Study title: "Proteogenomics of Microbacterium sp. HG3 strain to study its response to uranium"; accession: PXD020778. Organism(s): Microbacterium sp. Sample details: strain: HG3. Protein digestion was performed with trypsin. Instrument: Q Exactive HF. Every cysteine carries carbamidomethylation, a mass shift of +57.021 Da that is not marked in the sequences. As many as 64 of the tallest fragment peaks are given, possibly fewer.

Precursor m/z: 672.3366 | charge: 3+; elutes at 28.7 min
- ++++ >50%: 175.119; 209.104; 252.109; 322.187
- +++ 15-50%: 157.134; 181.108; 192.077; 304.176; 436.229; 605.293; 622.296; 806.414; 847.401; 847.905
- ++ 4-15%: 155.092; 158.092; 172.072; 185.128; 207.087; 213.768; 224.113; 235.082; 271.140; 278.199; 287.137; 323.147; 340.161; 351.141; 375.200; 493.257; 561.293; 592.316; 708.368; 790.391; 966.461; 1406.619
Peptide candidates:
1. IAHNGVVDSREEFSVAER: secure
Modifications: none | Elemental formula: C85H135N27O30 | Monoisotopic mass: 2013.9868 Da | Mass error: +0.6 ppm | Intensity explained: 86% | Bonds covered: 11 of 17 | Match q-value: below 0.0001 | Neutral mass: 2013.988 Da | Stretches of unproven order: I1-A2, V7-D8, S9-R10, S14-V15, A16-E17
Matched peaks:
* 157.134 = a2
* 158.092 = y1-NH3
* 172.072 = internal-NG
* 175.119 = y1
* 181.108 = internal-AH-CO
* 185.128 = b2
* 209.104 = internal-AH
* 224.113 = internal-HN-CO
* 252.109 = internal-HN
* 271.140 = internal-NGV
* 287.137 = y2-NH3
* 304.176 = b3-H2O
* 322.187 = b3
* 323.147 = internal-AHN
* 375.200 = y3
* 436.229 = b4
* 493.257 = b5
* 561.293 = y5
* 592.316 = b6
* 605.293 = y10²⁺
* 708.368 = y6
* 790.391 = y14²⁺
* 806.414 = b8
* 847.401 = y15²⁺
* 847.905 = b16-NH3²⁺
* 966.461 = y8